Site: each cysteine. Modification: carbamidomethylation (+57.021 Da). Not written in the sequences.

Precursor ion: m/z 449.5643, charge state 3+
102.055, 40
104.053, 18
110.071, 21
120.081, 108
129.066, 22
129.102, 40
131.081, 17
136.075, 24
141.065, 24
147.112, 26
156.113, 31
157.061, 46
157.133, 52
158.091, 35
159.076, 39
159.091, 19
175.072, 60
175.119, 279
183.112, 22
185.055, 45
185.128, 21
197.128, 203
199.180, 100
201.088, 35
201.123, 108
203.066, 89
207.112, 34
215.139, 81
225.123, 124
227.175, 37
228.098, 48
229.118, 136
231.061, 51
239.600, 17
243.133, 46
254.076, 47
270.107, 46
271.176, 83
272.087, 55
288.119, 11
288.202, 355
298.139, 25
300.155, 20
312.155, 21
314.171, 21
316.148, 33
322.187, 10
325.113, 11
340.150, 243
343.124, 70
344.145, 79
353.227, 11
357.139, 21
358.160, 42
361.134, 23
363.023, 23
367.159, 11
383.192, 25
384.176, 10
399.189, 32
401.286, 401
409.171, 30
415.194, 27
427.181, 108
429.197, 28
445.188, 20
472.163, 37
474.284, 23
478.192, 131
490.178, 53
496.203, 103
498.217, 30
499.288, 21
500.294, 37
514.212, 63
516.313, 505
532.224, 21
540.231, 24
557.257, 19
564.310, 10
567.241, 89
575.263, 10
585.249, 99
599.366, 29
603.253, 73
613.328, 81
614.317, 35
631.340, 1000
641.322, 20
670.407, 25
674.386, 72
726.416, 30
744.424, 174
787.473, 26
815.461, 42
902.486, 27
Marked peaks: y1 (175.119), y2 (288.202), y3 (401.286), y4 (516.313), y5 (631.340), y6 (744.424), y7 (815.461), y8 (902.486), b2 (243.133), b3 (358.160), b4 (445.188), b5 (532.224), y1-17 (158.091), y2-17 (271.176), y4-17 (499.288), y5-18 (613.328), y5-17 (614.317), y6-18 (726.416), b2-18 (225.123), b3-18 (340.150), b4-18 (427.181), b5-18 (514.212), b6-18 (585.249), a1 (102.055), a2 (215.139), SA-28 internal (131.081), SA-18 internal (141.065), SS-18 internal (157.061), AL-28 internal (157.133), SA internal (159.076), SS internal (175.072), DS-18 internal (185.055), AL internal (185.128), IL-28 internal (199.180), LD-28 internal (201.123), DS internal (203.066), IL internal (227.175), LD internal (229.118), DD internal (231.061), LDS-18 internal (298.139), ALD internal (300.155), LDS internal (316.148), LDD internal (344.145), DSSA internal (361.134)
Peptide: ELDSSALDDILR, probability 0.99
Mods: none
Error: -1.1 ppm
Intensity explained: 71%
Bonds covered: 10 of 11
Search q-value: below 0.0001
Measured neutral mass: 1345.671 Da
Order not shown by the fragments: E1-L2

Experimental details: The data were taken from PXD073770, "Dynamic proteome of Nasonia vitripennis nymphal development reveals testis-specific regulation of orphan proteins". Organism: Nasonia vitripennis. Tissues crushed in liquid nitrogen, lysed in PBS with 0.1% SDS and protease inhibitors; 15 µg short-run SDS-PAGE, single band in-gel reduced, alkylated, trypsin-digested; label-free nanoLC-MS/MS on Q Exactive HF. Peptides were produced with trypsin as the protease. Mass spectrometer: Q Exactive HF.